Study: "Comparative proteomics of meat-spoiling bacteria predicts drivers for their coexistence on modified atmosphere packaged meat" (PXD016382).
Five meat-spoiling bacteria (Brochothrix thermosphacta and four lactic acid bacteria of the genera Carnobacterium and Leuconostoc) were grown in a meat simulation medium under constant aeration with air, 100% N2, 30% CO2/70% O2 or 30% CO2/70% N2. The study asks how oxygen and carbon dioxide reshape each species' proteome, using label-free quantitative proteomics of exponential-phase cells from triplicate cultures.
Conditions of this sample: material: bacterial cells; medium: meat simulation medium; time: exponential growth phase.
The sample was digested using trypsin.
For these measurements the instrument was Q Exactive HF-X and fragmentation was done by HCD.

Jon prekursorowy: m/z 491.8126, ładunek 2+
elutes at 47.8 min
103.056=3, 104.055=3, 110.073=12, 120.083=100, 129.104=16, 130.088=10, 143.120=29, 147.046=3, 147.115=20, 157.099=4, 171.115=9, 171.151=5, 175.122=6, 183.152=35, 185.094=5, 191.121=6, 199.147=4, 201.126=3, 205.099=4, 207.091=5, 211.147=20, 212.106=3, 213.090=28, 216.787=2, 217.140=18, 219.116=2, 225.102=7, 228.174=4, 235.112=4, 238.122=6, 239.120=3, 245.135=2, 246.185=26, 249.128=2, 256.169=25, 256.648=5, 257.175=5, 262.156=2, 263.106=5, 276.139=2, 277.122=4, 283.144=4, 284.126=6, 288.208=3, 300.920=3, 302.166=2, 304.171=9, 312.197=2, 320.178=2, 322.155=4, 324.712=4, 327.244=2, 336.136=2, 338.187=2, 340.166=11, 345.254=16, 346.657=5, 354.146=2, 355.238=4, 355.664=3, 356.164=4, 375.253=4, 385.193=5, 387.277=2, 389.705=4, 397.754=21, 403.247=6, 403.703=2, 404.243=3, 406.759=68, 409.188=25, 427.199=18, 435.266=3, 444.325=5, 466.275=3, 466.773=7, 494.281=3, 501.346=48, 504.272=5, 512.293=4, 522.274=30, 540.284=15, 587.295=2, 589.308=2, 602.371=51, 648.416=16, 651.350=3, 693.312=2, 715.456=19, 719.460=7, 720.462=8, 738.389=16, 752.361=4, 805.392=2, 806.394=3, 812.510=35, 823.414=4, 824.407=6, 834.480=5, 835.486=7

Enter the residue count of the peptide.
The peptide has 9 residues.

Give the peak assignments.
y7^2 = 406.76 | y5 = 602.37 | y7 = 812.51 | a2 = 143.12 | y7-H2O^2 = 397.75 | y6 = 715.46 | b2 = 171.12 | y1 = 175.12 | y2 = 288.21 | y3 = 387.28 | PLT internal = 312.20

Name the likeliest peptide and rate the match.
AVPLTNVLR (near certain, 99%)